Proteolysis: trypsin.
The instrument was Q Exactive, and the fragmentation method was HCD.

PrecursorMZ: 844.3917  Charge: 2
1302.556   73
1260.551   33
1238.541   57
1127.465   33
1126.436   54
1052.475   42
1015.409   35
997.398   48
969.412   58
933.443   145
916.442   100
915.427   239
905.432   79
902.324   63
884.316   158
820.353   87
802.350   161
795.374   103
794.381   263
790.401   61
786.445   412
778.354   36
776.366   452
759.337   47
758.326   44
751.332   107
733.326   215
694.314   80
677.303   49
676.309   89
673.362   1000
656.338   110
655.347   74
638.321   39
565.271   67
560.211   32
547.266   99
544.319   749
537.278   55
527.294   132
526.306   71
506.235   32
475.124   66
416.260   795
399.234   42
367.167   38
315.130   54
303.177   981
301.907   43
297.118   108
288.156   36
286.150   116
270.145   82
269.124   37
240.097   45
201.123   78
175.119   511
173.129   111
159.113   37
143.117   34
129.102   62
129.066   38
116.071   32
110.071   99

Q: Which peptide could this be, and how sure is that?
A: EQGIHEGC(+47.98)IEQIQR [90%]

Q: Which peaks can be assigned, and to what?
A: 110.071 [H immonium], 175.119 [y1], 240.097 [b2-18], 286.150 [y2-17], 297.118 [b3-18], 303.177 [y2], 315.130 [b3], 367.167 [b7-18^2+], 399.234 [y3-17], 416.260 [y3], 475.124 [int HEGC(+47.98)], 526.306 [y4-18], 527.294 [y4-17], 537.278 [a5], 544.319 [y4], 547.266 [b5-18], 565.271 [b5], 655.347 [y5-18], 656.338 [y5-17], 673.362 [y5], 676.309 [b6-18], 694.314 [b6], 733.326 [b7-18], 751.332 [b7], 786.445 [y6], 884.316 [b8-18], 902.324 [b8], 997.398 [b9-18], 1015.409 [b9], 1126.436 [b10-18], 1260.551 [y10]

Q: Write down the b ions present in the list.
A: b3, b5, b6, b7, b8 and b9.

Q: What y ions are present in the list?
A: y1, y2, y3, y4, y5, y6 and y10.

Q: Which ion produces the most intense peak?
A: m/z 673.362 is identified as y5, representing the last 5 residues (EQIQR), charge 1+.